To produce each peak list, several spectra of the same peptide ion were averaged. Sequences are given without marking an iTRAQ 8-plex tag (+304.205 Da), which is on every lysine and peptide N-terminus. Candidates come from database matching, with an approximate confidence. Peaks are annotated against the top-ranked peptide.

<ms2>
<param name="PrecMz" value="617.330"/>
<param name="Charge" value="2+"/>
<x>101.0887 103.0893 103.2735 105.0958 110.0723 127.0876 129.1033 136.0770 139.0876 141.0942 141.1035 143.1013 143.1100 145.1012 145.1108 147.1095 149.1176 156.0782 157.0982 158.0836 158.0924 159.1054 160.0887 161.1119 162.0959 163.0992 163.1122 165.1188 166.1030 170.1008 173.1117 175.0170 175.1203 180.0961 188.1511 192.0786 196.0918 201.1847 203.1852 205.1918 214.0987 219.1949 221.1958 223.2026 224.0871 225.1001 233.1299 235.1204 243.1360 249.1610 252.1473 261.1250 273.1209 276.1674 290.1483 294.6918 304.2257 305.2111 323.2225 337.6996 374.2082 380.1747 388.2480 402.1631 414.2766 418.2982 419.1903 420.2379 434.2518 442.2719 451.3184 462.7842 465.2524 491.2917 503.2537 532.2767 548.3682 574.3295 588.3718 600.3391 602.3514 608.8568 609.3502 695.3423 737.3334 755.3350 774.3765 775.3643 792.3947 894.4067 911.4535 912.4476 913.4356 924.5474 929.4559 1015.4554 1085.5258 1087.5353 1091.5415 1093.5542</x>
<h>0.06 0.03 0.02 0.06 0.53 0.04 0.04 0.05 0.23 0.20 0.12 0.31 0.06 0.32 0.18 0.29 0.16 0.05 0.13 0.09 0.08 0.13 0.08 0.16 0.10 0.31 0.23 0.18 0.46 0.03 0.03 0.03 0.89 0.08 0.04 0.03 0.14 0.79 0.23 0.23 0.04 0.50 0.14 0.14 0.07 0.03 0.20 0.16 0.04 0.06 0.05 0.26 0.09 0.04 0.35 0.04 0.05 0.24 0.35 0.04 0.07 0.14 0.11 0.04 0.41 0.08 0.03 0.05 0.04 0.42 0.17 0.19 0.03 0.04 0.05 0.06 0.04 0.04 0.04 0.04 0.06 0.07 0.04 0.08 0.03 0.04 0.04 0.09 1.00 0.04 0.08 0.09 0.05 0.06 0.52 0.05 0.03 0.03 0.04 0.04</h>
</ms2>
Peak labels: 175.1203 = y1 +R, 290.1483 = y2 +D, 419.1903 = y3 +E, 532.2767 = y4 +L, 695.3423 = y5 +Y, 792.3947 = y6 +P, 442.2719 = b1 +H, 158.0924 = y1-17, 273.1209 = y2-17, 402.1631 = y3-17, 774.3765 = y6-18, 775.3643 = y6-17, 414.2766 = a1, 374.2082 = int(PYL), 503.2537 = int(PYLE), 110.0723 = imm H, 136.0770 = imm Y, 305.2111 = tag ion
Sequences that fit: {"HPYLEDR": 0.99}
Modified residues: only the fixed ones | Elemental formula: C48[13C]7H84N15[15N]O16 | Matched intensity: 31% | From protein: ATP synthase gamma chain (atpG, P0ABA6) | Residues: 65-71 | Taxon: Escherichia coli

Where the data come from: The sample derives from Escherichia coli. Frag. method: HCD.